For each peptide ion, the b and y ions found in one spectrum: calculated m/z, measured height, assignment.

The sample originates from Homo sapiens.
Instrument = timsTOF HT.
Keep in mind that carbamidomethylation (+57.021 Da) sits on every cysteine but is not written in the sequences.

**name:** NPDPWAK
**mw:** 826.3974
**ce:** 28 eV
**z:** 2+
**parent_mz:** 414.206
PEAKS
212.1030 | 2 b2; 218.1499 | 11 y2; 327.1299 | 3 b3; 404.2292 | 33 y3; 424.1827 | 2 b4
501.2820 | 100 y4; 610.2620 | 4 b5; 616.3090 | 39 y5; 681.2991 | 1 b6; 713.3617 | 16 y6

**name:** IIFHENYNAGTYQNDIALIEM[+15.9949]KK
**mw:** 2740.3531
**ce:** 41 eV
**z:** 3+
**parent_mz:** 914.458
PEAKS
227.1754 | 62 b2; 275.2078 | 27 y2; 422.2432 | 58 y3; 481.2912 | 57 y8^2+; 551.2858 | 79 y4
551.7695 | 100 b9^2+; 595.8261 | 60 y10^2+; 630.8040 | 78 b11^2+; 640.3453 | 32 b5; 659.8554 | 87 y11^2+
664.3698 | 50 y5; 741.3871 | 79 y12^2+; 754.3882 | 34 b6; 777.4539 | 46 y6; 791.9109 | 65 y13^2+
848.4910 | 59 y7; 917.4516 | 28 b7; 947.4420 | 36 b16^2+; 961.5751 | 31 y8; 982.9605 | 85 b17^2+
1031.4945 | 56 b8; 1051.5148 | 27 y18^2+; 1076.6021 | 53 y9; 1102.5316 | 62 b9; 1159.5531 | 72 b10
1184.5656 | 44 y20^2+; 1190.6449 | 36 y10; 1260.6007 | 32 b11; 1318.7035 | 39 y11; 1423.6641 | 36 b12
1481.7668 | 41 y12

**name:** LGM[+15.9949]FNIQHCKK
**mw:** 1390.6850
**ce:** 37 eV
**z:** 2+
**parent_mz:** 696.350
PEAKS
275.2078 | 72 y2; 318.1482 | 38 b3; 435.2384 | 100 y3; 465.2166 | 64 b4; 572.2973 | 80 y4
692.3436 | 49 b6; 700.3559 | 89 y5; 813.4399 | 86 y6; 927.4829 | 54 y7; 1074.5513 | 85 y8
1117.4917 | 90 b9; 1245.5867 | 47 b10; 1278.6082 | 54 y10

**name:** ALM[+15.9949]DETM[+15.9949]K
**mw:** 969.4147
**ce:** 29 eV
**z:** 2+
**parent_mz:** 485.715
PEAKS
294.1482 | 24 y2; 332.1638 | 13 b3; 395.1959 | 23 y3; 447.1908 | 13 b4; 524.2385 | 23 y4
576.2334 | 13 b5; 639.2654 | 56 y5; 786.3008 | 100 y6; 824.3165 | 10 b7; 899.3849 | 14 y7

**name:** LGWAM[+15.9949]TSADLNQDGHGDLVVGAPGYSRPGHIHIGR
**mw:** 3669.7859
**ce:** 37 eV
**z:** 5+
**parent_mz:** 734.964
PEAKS
345.2245 | 15 y3; 357.1921 | 13 b3; 428.2292 | 16 b4; 482.2834 | 15 y4; 565.3205 | 16 y10^2+
575.2646 | 8 b5; 595.3674 | 9 y5; 646.8522 | 10 y11^2+; 675.3629 | 9 y12^2+; 723.8893 | 100 y13^2+
759.4078 | 11 y14^2+; 787.9186 | 27 y15^2+; 789.4478 | 11 y7; 834.3815 | 7 b8; 837.4528 | 50 y16^2+
886.5006 | 8 y8; 886.9870 | 7 y17^2+; 893.3785 | 14 b17^2+; 943.5290 | 21 y18^2+; 949.4084 | 14 b9
949.9205 | 14 b18^2+; 999.4547 | 8 b19^2+; 1001.0425 | 10 y19^2+; 1029.5532 | 13 y20^2+; 1048.9889 | 7 b20^2+
1126.5934 | 13 y22^2+; 1184.1069 | 11 y23^2+; 1304.5940 | 16 b12; 1446.7712 | 4 y13

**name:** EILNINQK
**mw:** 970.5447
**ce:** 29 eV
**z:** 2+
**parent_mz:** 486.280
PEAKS
356.2180 | 33 b3; 389.2143 | 50 y3; 502.2984 | 52 y4; 616.3413 | 100 y5; 729.4254 | 59 y6
842.5094 | 22 y7

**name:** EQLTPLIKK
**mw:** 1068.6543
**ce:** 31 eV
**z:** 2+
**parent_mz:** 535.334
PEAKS
258.1085 | 21 b2; 275.2078 | 17 y2; 371.1925 | 14 b3; 388.2918 | 16 y3; 472.2402 | 5 b4
501.3759 | 10 y4; 569.2930 | 2 b5; 598.4286 | 100 y5; 682.3770 | 2 b6; 699.4763 | 69 y6
795.4611 | 2 b7; 812.5604 | 72 y7; 923.5560 | 4 b8; 940.6190 | 2 y8

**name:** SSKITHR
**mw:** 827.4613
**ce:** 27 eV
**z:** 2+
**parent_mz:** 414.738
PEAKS
312.1779 | 31 y2; 413.2256 | 54 y3; 416.2504 | 20 b4; 526.3096 | 100 y4; 654.4045 | 99 y5
741.4366 | 26 y6

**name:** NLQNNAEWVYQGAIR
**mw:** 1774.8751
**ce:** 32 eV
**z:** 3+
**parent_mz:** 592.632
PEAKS
272.6637 | 47 y5^2+; 359.2401 | 41 y3; 416.2616 | 40 y4; 544.3202 | 100 y5; 584.2787 | 41 b5
655.3158 | 18 b6; 707.3835 | 87 y6; 774.8813 | 74 y13^2+; 784.3584 | 27 b7; 806.4519 | 44 y7
970.4377 | 57 b8; 992.5312 | 95 y8; 1121.5739 | 21 y9